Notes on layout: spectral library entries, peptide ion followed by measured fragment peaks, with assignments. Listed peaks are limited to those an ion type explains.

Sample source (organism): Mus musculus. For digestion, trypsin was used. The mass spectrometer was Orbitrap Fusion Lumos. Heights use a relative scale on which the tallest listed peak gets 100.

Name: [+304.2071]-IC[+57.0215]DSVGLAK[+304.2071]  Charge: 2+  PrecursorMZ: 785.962
276.066 ... 8 = int. C[+57.0215]D; 305.215 ... 73 = tag ion; 345.086 ... 9 = int. C[+57.0215]DS-H2O; 363.097 ... 7 = int. C[+57.0215]DS; 390.305 ... 58 = a1;
418.300 ... 97 = b1; 451.322 ... 63 = y1; 522.359 ... 70 = y2; 578.334 ... 19 = b2; 635.438 ... 20 = y3;
692.466 ... 100 = y4; 693.357 ... 98 = b3; 752.398 ... 15 = a4; 762.381 ... 8 = b4-H2O; 780.392 ... 66 = b4;
791.540 ... 15 = y5; 851.461 ... 34 = a5; 861.451 ... 15 = b5-H2O; 878.567 ... 44 = y6; 879.455 ... 45 = b5;
936.482 ... 76 = b6; 1049.568 ... 46 = b7; 1120.608 ... 24 = b8; 1153.615 ... 29 = y8
Certainty: 0.99

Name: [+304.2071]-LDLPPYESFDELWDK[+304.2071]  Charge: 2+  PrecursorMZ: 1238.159
120.081 ... 4 = imm. F; 136.077 ... 5 = imm. Y; 305.215 ... 20 = tag ion; 358.176 ... 4 = int. PPY; 390.167 ... 3 = int. PYE;
390.305 ... 10 = a1; 418.303 ... 18 = b1; 451.322 ... 28 = y1; 487.222 ... 8 = int. PPYE; 533.328 ... 100 = b2;
566.351 ... 11 = y2; 574.255 ... 4 = int. PPYES; 618.420 ... 12 = a3; 646.413 ... 33 = b3; 721.324 ... 3 = int. PPYESF;
743.464 ... 7 = b4; 752.434 ... 17 = y3; 865.522 ... 4 = y4; 994.562 ... 5 = y5; 1109.576 ... 2 = y6;
1343.691 ... 3 = y8
Certainty: 0.99